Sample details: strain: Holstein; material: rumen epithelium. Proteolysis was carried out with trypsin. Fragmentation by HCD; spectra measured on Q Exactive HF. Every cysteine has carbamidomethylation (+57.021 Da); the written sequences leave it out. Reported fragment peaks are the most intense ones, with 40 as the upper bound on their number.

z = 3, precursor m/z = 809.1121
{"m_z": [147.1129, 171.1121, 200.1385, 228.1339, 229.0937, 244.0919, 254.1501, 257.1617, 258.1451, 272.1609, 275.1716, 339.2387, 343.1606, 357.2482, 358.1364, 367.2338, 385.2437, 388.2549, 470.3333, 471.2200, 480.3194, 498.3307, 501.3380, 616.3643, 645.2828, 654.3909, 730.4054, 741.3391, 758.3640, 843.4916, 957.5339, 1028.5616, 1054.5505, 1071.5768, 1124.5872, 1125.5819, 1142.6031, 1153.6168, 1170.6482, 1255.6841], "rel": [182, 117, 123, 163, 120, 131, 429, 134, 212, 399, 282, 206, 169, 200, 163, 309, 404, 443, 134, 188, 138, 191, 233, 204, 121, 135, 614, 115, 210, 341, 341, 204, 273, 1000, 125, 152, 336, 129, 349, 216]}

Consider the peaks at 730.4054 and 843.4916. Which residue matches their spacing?
The spacing of 113.0862 matches leucine or isoleucine (L/I), whose residue mass is 113.0841.

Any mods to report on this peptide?
No, none to report.

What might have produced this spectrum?
#1 IGTIISSLNENLVNNLNDILQK 99%

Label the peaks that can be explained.
147.1129 is y1 | 171.1121 is b2 | 200.1385 is internal LN-CO | 228.1339 is internal LN | 229.0937 is internal NN | 244.0919 is internal NE | 254.1501 is b3-H2O | 257.1617 is y2-H2O | 258.1451 is y2-NH3 | 272.1609 is b3 | 275.1716 is y2 | 343.1606 is internal LND | 357.2482 is a4 | 358.1364 is internal NEN | 367.2338 is b4-H2O | 385.2437 is b4 | 388.2549 is y3 | 470.3333 is a5 | 471.2200 is internal LNEN | 480.3194 is b5-H2O | 498.3307 is b5 | 501.3380 is y4 | 616.3643 is y5 | 730.4054 is y6 | 843.4916 is y7 | 957.5339 is y8 | 1028.5616 is b10 | 1054.5505 is y9-NH3 | 1071.5768 is y9 | 1124.5872 is b11-H2O | 1125.5819 is b11-NH3 | 1142.6031 is b11 | 1153.6168 is y10-NH3 | 1170.6482 is y10 | 1255.6841 is b12

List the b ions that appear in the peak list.
b2, b3, b4, b5, b10, b11 and b12.

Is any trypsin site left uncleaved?
Zero.

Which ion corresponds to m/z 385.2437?
m/z 385.2437 is labelled b4, which refers to the first 4 residues (IGTI), charge 1+.